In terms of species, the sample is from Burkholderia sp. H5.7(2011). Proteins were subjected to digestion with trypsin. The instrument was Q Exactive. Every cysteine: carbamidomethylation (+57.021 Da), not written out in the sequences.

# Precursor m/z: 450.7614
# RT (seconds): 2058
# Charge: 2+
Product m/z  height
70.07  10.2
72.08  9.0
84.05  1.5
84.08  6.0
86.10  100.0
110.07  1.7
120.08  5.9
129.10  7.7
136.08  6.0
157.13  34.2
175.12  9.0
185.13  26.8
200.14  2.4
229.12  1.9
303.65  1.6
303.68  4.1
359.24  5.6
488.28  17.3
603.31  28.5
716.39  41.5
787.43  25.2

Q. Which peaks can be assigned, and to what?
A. 86.10 -> L/I immonium, 716.39 -> y6, 157.13 -> a2, 603.31 -> y5, 185.13 -> b2, 787.43 -> y7, 488.28 -> y4, 175.12 -> y1, 359.24 -> y3, 229.12 -> int LD, 84.05 -> E-18 immonium

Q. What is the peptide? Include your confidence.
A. LALDEAIR, probability 0.99

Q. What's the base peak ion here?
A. m/z 86.10, ion L/I immonium, the immonium ion of leucine or isoleucine.

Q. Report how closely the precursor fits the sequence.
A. Using the theoretical m/z of 450.7611, one obtains an error of +0.7 ppm.

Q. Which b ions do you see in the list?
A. b2.